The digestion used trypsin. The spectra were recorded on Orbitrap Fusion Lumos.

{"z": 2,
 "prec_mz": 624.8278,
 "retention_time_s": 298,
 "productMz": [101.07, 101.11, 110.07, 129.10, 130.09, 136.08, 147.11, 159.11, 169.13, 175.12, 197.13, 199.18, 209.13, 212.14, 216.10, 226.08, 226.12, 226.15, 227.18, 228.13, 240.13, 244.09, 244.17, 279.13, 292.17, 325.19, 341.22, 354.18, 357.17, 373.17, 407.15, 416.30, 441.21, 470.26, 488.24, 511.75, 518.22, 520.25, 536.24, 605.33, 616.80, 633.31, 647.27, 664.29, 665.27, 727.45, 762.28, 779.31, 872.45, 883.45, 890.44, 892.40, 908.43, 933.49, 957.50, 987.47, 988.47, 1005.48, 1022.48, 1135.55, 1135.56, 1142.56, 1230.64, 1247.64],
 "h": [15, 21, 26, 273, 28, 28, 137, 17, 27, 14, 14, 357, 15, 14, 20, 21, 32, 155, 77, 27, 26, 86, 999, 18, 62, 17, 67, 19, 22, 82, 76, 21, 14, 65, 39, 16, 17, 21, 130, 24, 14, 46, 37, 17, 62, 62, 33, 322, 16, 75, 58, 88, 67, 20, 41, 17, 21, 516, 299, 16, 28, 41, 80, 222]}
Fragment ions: 101.11 is immonium K, 129.10 is y1-H2O, 130.09 is y1-NH3, 136.08 is immonium Y, 147.11 is y1, 199.18 is a2, 216.10 is int NE-CO, 226.08 is int NE-H2O, 226.15 is y2-H2O, 227.18 is b2, 228.13 is int IN, 244.09 is int NE, 244.17 is y2, 292.17 is int YK, 341.22 is b3, 357.17 is int INE, 373.17 is int KED, 407.15 is int NEY, 470.26 is b4, 488.24 is y4, 511.75 is y8++, 536.24 is int YKED, 605.33 is a5, 633.31 is b5, 872.45 is b7-H2O, 890.44 is b7, 908.43 is y7, 987.47 is b8-H2O, 988.47 is b8-NH3, 1005.48 is b8, 1022.48 is y8, 1135.56 is y9
Candidate peptides: {"LINEYKEDPK": "confident, 99%"}
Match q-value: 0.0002
Neutral mass: 1247.641 Da